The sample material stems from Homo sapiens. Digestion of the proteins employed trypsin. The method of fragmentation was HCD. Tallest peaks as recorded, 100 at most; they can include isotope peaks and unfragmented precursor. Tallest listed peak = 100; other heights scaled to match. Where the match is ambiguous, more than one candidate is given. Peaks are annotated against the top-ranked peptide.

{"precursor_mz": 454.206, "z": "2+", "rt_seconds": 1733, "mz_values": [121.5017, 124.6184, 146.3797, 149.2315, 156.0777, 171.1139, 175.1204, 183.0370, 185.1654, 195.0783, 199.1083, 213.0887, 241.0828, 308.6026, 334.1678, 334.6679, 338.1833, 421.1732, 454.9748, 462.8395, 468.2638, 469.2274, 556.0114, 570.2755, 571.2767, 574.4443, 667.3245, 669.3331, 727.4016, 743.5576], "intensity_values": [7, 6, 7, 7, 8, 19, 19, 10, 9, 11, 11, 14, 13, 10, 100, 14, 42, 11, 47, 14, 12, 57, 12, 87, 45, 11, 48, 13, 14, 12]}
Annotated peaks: int(PT-CO) (171.1139), y(1) (175.1204), int(PT) (199.1083), a(2) (213.0887), b(2) (241.0828), y(5) 2+ (334.1678), y(5) 2+ isotope (334.6679), y(2) (338.1833), b(4)-H2O (421.1732), y(3) (469.2274), y(4) (570.2755), y(4) isotope (571.2767), y(5) (667.3245)
Candidate sequences:
1. (pyro)-QEPTMYR | 99%
Modified residues: cyclisation to pyroglutamate on the N-terminus | Chemical formula: C39H58N10O13S | Calculated monoisotopic mass: 906.3906 Da | Share of listed intensity explained: 70% | From protein: ETS translocation variant 5 (ETV5, P41161) | Organism: Homo sapiens | Measured neutral mass: 906.397 Da | Residues the ladder does not order: Q1-E2